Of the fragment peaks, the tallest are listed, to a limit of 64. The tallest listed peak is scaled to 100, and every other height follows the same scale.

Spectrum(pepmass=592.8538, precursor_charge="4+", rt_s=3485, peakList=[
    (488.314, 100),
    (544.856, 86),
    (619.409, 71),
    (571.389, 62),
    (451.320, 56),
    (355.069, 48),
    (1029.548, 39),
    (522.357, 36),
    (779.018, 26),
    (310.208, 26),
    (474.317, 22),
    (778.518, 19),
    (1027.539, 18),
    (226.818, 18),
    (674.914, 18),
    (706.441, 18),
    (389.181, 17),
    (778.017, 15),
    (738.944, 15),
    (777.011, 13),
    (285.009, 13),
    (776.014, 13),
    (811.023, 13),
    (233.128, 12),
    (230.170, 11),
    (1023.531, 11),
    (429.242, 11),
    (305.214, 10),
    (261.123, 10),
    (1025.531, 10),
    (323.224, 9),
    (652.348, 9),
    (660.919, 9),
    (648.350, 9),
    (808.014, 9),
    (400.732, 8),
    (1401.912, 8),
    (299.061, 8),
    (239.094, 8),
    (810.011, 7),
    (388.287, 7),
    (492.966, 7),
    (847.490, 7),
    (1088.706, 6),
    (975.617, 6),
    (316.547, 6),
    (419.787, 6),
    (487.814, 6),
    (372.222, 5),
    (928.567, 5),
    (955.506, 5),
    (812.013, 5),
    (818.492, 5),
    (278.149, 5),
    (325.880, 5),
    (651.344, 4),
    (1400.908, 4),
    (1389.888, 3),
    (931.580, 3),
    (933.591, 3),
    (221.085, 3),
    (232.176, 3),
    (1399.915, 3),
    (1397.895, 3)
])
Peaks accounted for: 488.31 b3++, 544.86 b4++, 619.41 y3, 451.32 y1, 522.36 y2, 310.21 y3++, 674.91 b6++, 706.44 y4, 389.18 PYQ internal, 738.94 b7++, 233.13 PY-CO internal, 305.21 intact tag, 261.12 PY internal, 492.97 b7+++, 1088.71 b4, 975.62 b3, 419.79 b2++, 325.88 b3+++
Peptide: [+304.2071]-K[+304.2071]THIPYQWSPAK[+304.2071]
Match confidence: secure
Modifications: a TMTpro tag on the N-terminus, a TMTpro tag on K1 and a TMTpro tag on K12; Explained intensity: 49%; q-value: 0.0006; Source protein: Cis/trans isomerase (cti, Q6MMH8); Organism: Bdellovibrio bacteriovorus; Precursor neutral mass: 2367.386 Da; Residues whose order the peaks leave open: K1-T2, P5-Y6

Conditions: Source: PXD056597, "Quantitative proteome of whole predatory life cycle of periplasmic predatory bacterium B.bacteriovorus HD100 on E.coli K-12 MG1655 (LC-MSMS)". The sample under study is from Bdellovibrio bacteriovorus HD100. Sample details: strain: HD100 and K-12 MG1655; material: cell pellet; genotype: wild type; medium: Ca/HEPES buffer. The sample was digested using trypsin. The data come from Orbitrap Fusion Lumos.